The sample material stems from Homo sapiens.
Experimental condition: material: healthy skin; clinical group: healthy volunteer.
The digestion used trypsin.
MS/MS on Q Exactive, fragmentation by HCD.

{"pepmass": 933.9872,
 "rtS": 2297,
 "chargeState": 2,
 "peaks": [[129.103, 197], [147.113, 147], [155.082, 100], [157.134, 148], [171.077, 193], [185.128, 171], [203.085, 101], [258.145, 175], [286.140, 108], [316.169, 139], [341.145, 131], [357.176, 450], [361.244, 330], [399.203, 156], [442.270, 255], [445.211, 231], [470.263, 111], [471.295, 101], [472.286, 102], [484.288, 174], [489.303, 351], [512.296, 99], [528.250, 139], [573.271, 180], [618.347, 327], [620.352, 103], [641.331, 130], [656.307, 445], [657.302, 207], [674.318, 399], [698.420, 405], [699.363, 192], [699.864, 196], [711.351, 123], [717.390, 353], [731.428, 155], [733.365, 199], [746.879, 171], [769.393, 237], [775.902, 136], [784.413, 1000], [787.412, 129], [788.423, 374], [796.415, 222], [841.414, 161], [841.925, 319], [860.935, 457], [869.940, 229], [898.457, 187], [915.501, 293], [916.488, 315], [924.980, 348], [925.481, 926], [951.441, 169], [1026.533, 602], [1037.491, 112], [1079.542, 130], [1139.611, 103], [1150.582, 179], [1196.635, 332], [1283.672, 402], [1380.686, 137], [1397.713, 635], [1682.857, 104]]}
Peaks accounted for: 147.11 -> y1 +K, 717.39 -> y6, 788.42 -> y7 +A, 925.48 -> y8 +H, 1026.53 -> y9 +T, 1139.61 -> y10 +I, 1196.64 -> y11 +G, 1283.67 -> y12 +S, 1397.71 -> y13 +N, 699.36 -> y13++, 784.41 -> y15++ +GI, 1682.86 -> y16 +D, 841.93 -> y16++, 898.46 -> y17++ +L, 185.13 -> b2 +AL, 357.18 -> b4 +DG, 470.26 -> b5 +I, 1079.54 -> b11, 1150.58 -> b12 +A, 746.88 -> b15++ +GRE, 796.42 -> b16++ +V, 860.94 -> b17++ +E, 129.10 -> y1-H2O, 258.15 -> y2-H2O, 1380.69 -> y13-NH3, 775.90 -> y15-NH3++, 787.41 -> b16-H2O++, 157.13 -> a2, 924.98 -> prec-H2O++, 286.14 -> internal LDG, 699.86 -> y13++ iso1
Candidate: ALDGINSGITHAGREVEK (prob. 99%)
Modified residues: none
Molecular formula: C78H131N25O28
Mass error: +0.2 ppm
Explained intensity: 57%
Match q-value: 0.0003
Organism: Homo sapiens
Neutral mass: 1865.960 Da